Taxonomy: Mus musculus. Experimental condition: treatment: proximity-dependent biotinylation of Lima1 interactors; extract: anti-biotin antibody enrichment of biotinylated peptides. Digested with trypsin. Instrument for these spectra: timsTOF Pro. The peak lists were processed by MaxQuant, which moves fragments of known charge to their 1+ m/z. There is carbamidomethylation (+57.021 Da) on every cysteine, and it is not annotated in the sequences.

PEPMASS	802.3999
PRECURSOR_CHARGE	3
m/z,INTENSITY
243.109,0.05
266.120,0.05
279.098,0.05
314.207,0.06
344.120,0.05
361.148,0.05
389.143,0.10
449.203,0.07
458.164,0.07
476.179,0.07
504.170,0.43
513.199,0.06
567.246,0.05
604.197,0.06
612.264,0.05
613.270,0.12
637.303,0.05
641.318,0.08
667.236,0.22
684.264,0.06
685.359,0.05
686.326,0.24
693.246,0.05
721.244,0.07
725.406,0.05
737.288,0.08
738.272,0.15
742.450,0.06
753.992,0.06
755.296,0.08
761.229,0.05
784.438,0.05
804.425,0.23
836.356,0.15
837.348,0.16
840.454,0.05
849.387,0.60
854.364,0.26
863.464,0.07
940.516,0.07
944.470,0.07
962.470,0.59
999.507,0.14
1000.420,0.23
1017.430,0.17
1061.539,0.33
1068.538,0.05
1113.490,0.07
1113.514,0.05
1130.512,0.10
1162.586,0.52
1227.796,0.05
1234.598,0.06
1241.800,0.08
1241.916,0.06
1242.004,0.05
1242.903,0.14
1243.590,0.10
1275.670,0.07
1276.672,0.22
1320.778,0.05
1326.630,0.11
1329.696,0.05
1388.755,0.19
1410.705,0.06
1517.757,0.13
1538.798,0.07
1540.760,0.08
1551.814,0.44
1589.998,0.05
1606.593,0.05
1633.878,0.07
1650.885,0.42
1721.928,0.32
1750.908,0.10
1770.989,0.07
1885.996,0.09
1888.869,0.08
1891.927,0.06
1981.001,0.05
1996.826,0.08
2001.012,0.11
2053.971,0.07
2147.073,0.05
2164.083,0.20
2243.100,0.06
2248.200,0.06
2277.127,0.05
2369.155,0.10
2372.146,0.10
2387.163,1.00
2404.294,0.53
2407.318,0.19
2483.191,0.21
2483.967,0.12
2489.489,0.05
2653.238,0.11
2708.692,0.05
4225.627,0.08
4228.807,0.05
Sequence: QNYDYAVYLLTVLYHESWK, 0.99
Theoretical neutral mass: 2404.1739 Da | Precursor mass error: +1.6 ppm | Bond coverage: 12 of 18 | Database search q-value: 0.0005 | Precursor neutral mass: 2404.178 Da | Order not fixed by the main ion series: Y3-Y5, H15-K19
Labelled peaks:
mz,ion
243.109,b2
279.098,internal YD
314.207,internal LTV
389.143,b3-NH3
449.203,internal DYAV
504.170,b4-NH3
513.199,internal YDYA
667.236,b5-NH3
684.264,b5
686.326,y5
737.288,b6-H2O
738.272,b6-NH3
755.296,b6
836.356,b7-H2O
837.348,b7-NH3
849.387,y6
854.364,b7
944.470,y7-H2O
962.470,y7
1017.430,b8
1061.539,y8
1113.490,b9-NH3
1130.512,b9
1162.586,y9
1243.590,b10
1275.670,y10
1326.630,b11-H2O
1388.755,y11
1538.798,b13-H2O
1551.814,y12
1650.885,y13
1721.928,y14
2277.127,y18